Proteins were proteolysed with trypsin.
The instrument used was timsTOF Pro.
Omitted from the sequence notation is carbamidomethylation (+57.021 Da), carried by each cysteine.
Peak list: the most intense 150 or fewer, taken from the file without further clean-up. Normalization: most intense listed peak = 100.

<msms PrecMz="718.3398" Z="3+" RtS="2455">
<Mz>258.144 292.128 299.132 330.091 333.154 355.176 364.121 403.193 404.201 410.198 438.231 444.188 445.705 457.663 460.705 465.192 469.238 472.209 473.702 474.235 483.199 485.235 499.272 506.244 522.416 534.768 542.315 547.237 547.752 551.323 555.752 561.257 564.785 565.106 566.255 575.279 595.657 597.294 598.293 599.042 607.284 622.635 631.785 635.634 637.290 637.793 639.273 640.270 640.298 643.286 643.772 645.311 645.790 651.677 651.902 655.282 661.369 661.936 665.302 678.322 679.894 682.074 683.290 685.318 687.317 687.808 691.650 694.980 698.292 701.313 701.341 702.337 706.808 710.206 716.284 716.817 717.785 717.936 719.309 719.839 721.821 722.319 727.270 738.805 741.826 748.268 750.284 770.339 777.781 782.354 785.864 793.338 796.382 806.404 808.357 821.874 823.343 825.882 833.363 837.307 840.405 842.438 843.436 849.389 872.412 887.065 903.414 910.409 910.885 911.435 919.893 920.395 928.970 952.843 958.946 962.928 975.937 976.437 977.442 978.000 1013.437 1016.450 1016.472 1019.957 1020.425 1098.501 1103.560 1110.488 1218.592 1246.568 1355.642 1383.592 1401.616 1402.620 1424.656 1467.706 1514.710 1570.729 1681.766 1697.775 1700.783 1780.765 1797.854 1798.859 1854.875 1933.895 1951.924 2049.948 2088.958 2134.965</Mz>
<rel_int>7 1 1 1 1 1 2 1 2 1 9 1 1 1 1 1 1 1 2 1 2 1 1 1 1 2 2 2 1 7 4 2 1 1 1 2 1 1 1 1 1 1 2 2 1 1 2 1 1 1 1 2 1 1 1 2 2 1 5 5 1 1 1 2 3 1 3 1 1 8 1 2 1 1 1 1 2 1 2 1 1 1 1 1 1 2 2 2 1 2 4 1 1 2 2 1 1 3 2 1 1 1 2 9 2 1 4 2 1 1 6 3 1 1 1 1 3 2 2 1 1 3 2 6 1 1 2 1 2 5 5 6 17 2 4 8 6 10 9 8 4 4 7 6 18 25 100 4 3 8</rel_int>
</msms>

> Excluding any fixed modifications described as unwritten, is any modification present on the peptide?
No, none to report.

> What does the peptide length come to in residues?
Number of residues: 18.

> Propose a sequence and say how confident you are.
NSPGVQSQHDFNYQLYQK [99%]

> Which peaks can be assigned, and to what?
258.144 [y2-NH3], 292.128 [YQ internal], 299.132 [b3], 438.231 [y3], 469.238 [PGVQS internal], 551.323 [y4], 566.255 [b6-NH3], 678.322 [y10^2], 785.864 [y12^2], 793.338 [b14-NH3^2], 842.438 [y6], 849.389 [b15-H2O^2], 1103.560 [y8], 1218.592 [y9], 1355.642 [y10], 1570.729 [y12], 1681.766 [y13-NH3], 1697.775 [b15-H2O], 1797.854 [y14], 1798.859 [y14 M+1], 1854.875 [y15], 1933.895 [y16-H2O], 1951.924 [y16]